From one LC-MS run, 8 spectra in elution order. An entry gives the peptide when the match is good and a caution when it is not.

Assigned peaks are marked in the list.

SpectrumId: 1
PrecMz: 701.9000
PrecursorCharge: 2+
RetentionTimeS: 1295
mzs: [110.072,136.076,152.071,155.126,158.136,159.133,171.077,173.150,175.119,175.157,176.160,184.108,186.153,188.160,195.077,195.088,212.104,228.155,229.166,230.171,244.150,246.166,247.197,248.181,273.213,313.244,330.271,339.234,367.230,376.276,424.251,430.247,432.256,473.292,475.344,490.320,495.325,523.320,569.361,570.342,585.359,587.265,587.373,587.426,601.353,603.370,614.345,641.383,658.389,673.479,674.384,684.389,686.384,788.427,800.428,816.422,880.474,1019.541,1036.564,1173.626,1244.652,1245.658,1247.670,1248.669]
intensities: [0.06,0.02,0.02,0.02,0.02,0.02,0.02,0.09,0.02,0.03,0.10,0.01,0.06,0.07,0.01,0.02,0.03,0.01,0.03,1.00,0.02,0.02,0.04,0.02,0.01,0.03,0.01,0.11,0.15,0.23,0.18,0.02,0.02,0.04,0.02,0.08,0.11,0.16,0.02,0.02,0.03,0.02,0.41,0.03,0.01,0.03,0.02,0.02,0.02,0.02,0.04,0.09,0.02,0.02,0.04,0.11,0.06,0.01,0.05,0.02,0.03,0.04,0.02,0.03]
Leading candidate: no reliable match

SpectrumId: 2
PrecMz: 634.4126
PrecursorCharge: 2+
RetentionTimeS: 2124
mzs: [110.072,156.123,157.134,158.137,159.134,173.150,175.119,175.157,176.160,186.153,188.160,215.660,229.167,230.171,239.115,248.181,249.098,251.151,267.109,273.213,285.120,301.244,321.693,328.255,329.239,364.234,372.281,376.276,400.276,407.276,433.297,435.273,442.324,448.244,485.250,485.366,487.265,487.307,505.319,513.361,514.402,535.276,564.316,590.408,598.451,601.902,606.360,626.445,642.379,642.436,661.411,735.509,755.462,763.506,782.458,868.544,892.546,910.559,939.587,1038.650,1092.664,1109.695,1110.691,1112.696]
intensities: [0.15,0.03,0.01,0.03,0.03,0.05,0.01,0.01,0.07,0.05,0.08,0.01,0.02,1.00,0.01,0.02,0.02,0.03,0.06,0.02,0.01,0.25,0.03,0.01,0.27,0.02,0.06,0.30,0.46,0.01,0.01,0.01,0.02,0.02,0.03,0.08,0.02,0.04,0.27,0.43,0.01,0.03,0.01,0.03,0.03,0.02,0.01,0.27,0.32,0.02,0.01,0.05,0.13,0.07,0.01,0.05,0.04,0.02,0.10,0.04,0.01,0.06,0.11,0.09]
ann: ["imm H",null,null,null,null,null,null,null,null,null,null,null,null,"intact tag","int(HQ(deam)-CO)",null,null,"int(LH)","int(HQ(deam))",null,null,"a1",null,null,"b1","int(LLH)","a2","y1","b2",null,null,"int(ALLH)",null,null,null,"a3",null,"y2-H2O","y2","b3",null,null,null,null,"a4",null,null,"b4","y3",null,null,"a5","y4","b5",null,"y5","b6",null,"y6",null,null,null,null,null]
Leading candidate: (tmt)-VALLHQ(deam)K(tmt) - near certain, 99%
Chemical formula: C53[13C]8H104N12[15N]2O14
Bond coverage: 6 of 6
Protein's organism: Mus musculus

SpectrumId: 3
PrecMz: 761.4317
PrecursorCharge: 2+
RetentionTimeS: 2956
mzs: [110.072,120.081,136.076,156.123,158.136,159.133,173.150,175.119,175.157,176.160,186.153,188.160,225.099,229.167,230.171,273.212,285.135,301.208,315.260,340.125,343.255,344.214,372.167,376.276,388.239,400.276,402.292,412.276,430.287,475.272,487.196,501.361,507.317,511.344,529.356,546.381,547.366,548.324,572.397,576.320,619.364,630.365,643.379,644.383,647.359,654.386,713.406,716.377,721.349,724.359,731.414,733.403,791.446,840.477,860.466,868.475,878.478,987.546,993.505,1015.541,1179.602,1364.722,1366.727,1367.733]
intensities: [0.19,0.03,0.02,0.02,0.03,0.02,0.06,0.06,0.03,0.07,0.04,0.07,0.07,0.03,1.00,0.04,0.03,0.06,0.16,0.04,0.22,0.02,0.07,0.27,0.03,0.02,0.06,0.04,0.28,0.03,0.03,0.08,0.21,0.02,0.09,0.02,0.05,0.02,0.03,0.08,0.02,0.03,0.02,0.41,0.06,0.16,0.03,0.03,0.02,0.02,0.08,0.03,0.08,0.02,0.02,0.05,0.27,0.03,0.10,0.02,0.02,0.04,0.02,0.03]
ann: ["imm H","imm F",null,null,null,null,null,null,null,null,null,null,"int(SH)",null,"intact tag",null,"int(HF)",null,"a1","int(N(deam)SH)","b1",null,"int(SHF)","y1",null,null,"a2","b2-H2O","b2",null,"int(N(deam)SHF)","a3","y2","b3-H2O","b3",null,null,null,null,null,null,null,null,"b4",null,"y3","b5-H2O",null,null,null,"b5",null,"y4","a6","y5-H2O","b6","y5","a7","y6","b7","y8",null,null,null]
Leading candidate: (tmt)-LSVN(deam)SHFMK(tmt) - near certain, 99%
Chemical formula: C63[13C]8H114N14[15N]2O18S
Bond coverage: 8 of 8
Protein's organism: Mus musculus

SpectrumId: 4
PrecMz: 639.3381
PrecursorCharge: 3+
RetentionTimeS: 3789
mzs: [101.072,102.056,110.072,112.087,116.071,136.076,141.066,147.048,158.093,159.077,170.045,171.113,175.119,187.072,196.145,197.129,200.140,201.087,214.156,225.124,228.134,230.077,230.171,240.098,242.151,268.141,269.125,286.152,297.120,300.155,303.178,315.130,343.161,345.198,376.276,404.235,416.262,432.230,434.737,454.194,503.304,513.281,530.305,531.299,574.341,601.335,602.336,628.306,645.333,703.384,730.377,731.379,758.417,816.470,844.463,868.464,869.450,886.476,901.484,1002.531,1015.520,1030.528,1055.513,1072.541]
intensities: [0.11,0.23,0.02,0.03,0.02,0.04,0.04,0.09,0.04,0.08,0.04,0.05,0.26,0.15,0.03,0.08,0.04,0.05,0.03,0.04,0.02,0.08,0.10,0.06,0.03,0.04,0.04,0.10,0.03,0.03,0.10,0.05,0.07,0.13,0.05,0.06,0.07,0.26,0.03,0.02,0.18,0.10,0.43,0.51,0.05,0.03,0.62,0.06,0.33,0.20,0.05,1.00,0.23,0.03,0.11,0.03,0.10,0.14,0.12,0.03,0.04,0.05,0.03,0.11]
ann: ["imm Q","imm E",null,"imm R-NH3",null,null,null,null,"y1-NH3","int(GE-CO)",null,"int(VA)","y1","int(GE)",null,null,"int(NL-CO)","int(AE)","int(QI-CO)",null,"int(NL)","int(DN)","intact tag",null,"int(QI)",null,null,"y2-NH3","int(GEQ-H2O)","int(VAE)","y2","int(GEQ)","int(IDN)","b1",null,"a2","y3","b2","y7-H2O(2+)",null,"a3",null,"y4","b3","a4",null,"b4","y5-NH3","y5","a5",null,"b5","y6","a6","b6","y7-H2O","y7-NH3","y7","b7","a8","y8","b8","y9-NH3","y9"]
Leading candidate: (tmt)-DSVAELGEQIDNLQR - near certain, 99%
Chemical formula: C77[13C]4H135N22[15N]O30
Bond coverage: 14 of 14

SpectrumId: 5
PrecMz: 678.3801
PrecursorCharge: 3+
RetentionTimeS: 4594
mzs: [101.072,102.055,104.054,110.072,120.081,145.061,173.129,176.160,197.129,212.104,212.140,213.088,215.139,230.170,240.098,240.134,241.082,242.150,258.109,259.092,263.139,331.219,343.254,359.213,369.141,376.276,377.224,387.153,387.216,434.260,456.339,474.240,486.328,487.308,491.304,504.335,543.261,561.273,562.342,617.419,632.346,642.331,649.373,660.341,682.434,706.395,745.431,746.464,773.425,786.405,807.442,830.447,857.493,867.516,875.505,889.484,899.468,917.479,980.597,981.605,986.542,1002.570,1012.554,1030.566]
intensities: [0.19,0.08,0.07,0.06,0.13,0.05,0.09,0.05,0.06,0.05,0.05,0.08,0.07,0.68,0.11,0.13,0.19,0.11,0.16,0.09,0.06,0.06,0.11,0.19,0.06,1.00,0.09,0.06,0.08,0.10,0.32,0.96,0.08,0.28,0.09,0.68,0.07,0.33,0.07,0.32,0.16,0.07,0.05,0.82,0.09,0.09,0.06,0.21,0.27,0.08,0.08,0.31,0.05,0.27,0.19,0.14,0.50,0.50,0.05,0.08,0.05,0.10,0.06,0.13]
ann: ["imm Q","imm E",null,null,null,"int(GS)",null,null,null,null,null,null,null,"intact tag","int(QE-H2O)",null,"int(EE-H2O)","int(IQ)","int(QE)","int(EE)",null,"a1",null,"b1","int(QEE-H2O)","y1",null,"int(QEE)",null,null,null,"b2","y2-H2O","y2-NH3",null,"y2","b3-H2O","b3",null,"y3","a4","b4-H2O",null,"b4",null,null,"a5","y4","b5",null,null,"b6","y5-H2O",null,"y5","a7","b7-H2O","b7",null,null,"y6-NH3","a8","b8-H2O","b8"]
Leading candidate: (tmt)-EN(deam)SVLGSIQEELQK(tmt) - near certain, 99%
Chemical formula: C82[13C]8H151N19[15N]2O31
Bond coverage: 13 of 13
Protein's organism: Mus musculus

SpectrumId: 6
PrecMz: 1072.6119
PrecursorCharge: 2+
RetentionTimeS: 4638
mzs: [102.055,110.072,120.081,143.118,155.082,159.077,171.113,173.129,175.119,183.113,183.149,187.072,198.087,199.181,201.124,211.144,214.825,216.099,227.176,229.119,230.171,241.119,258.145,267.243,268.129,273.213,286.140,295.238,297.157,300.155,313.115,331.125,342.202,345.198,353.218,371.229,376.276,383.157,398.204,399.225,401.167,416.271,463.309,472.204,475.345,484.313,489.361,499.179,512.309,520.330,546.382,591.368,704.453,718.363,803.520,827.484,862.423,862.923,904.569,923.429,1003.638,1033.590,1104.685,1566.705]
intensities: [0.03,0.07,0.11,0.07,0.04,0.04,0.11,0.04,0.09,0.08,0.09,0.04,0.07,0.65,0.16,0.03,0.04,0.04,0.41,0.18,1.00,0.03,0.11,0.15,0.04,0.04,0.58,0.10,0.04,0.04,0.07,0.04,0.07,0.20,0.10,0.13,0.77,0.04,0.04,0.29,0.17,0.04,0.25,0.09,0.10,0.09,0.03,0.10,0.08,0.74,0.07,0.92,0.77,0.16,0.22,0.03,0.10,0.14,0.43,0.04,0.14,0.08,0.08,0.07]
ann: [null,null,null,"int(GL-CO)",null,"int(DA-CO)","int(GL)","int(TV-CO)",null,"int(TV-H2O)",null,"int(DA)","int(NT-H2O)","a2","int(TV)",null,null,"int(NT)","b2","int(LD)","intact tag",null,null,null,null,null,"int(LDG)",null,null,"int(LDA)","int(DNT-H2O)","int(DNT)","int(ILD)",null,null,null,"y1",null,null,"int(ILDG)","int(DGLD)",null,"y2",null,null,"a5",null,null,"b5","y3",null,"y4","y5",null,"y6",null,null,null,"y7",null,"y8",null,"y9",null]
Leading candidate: IILDGLDADNTVTVIAGSK(tmt) - near certain, 99%
Chemical formula: C91[13C]4H163N22[15N]O32
Bond coverage: 11 of 18
Protein's organism: Mus musculus

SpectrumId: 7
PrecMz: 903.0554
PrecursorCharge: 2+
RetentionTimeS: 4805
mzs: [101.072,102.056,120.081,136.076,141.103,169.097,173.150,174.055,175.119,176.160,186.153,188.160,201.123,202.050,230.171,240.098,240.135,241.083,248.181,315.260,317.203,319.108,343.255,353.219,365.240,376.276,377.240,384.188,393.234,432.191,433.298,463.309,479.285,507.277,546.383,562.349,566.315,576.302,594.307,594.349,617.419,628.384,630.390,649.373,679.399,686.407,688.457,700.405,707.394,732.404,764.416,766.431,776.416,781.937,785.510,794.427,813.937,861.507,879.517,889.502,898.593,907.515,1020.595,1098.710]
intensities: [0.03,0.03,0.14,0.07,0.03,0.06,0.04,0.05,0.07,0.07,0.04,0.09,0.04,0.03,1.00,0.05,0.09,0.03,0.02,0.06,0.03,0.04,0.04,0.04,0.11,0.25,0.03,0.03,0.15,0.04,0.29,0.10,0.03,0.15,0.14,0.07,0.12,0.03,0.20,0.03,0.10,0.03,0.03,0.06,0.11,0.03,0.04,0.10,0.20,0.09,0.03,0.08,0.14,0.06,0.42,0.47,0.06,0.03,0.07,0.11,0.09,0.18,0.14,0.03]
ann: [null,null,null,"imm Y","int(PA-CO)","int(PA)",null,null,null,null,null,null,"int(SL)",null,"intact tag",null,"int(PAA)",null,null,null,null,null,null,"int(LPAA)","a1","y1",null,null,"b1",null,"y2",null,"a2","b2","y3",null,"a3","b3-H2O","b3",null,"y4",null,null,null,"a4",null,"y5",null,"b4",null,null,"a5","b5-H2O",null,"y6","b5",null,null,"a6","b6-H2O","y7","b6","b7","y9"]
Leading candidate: (tmt)-YNSLSILPAALGK(tmt) - near certain, 99%
Chemical formula: C78[13C]8H143N17[15N]2O22
Bond coverage: 12 of 12
Protein's organism: Mus musculus

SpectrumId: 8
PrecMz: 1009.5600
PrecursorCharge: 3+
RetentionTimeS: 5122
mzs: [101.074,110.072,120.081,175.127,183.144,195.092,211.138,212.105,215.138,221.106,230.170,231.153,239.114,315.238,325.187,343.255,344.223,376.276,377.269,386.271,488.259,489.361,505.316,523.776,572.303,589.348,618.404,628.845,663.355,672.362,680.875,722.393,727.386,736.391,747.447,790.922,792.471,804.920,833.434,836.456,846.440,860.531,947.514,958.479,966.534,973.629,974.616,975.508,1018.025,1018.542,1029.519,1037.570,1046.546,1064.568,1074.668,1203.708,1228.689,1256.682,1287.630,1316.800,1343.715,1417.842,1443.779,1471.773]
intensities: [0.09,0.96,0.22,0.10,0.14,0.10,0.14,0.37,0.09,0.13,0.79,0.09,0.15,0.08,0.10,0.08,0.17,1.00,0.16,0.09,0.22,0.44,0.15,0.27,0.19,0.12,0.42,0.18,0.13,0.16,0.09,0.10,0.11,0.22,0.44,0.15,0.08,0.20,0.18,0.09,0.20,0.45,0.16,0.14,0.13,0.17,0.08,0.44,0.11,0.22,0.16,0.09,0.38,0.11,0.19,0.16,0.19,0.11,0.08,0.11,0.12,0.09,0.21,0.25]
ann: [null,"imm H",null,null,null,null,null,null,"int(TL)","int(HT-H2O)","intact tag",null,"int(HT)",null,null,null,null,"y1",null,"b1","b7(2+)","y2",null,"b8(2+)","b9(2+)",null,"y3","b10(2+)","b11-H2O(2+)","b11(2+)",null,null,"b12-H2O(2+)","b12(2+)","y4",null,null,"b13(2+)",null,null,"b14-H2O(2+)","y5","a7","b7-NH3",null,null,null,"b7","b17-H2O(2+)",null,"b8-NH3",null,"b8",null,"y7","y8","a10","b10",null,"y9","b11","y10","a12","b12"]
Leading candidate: (tmt)-RSQSASEAPLSQHTLETLLEEIK(tmt) isolated at M+1 - near certain, 99%
Chemical formula: C125[13C]8H223N33[15N]2O44
Bond coverage: 16 of 22
Protein's organism: Mus musculus

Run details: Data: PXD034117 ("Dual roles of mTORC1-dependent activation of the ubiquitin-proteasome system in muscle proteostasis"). Sample from Mus musculus. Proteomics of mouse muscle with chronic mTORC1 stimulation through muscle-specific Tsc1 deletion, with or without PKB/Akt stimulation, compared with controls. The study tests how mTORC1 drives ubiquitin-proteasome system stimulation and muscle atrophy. Sample conditions: material: skeletal muscle. The digestion used trypsin. Mass spectrometer: Q Exactive HF.